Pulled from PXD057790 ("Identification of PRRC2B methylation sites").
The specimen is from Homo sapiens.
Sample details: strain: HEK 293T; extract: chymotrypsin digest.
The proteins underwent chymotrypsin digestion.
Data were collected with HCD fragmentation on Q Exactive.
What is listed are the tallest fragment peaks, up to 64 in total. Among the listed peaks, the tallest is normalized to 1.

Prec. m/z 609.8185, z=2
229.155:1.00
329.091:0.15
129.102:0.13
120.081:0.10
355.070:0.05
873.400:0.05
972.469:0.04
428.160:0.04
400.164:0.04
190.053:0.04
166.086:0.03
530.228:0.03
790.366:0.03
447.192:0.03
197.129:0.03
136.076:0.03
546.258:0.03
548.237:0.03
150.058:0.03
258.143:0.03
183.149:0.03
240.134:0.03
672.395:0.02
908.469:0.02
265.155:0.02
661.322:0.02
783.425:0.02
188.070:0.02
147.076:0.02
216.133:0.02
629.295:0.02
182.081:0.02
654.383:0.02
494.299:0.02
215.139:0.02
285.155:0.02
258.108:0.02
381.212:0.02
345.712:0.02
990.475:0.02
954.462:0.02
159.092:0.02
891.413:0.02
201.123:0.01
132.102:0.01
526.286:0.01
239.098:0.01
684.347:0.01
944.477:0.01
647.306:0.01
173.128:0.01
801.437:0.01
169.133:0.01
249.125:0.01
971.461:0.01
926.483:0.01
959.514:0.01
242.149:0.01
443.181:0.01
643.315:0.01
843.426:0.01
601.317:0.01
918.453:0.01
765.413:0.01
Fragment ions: {"y1": 132.102, "y2": 229.155, "b1": 190.053, "b3": 447.192, "b4": 548.237, "b5": 661.322, "b6": 790.366, "b7": 891.413, "b8": 990.475, "b4-H2O": 530.228, "b5-H2O": 643.315, "b7-H2O": 873.400, "b8-CH4SO": 926.483, "b8-H2O": 972.469, "internal VP-CO": 169.133, "internal TV-CO": 173.128, "internal VP": 197.129, "internal TV": 201.123, "internal TL": 215.139, "internal EK-H2O": 240.134, "internal EK": 258.143}
Peptide: [+42.0106]-M[+15.9949]EKTLETVPL
Posterior probability: 99%
Formula: C53H91N11O19S; Intensity explained: 56%; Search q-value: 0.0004; Source protein: Heterogeneous nuclear ribonucleoproteins A2/B1 (HNRNPA2B1, P22626); Position in protein: 1-10; Order not fixed by the main ion series: E2-K3